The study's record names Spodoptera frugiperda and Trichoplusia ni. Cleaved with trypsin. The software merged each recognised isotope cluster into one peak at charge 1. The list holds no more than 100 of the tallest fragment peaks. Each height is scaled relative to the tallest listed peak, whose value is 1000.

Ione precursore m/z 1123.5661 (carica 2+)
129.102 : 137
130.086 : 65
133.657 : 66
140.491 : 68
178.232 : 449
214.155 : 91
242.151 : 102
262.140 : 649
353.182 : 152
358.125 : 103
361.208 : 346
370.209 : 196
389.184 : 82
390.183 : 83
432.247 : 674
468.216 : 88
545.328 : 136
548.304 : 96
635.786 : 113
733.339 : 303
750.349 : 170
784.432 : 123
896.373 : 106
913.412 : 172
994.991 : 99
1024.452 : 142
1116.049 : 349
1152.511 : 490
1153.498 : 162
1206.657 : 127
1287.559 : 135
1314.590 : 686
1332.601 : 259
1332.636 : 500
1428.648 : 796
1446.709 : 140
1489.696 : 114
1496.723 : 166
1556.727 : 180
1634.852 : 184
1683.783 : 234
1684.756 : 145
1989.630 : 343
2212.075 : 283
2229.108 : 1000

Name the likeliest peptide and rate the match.
#1 QLQDQHYQQYIQQLAVDK [confident]

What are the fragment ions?
| m/z | ion |
|---|---|
| 129.102 | y1-H2O |
| 130.086 | y1-NH3 |
| 214.155 | a2 |
| 242.151 | b2 |
| 262.140 | y2 |
| 353.182 | b3-NH3 |
| 361.208 | y3 |
| 370.209 | b3 |
| 432.247 | y4 |
| 468.216 | b4-NH3 |
| 545.328 | y5 |
| 733.339 | b6-NH3 |
| 750.349 | b6 |
| 784.432 | y7-NH3 |
| 913.412 | b7 |
| 1024.452 | b8-NH3 |
| 1152.511 | b9-NH3 |
| 1314.590 | b10-H2O |
| 1332.601 | b10 |
| 1428.648 | b11-NH3 |
| 1556.727 | b12-NH3 |
| 1683.783 | b13-H2O |
| 1684.756 | b13-NH3 |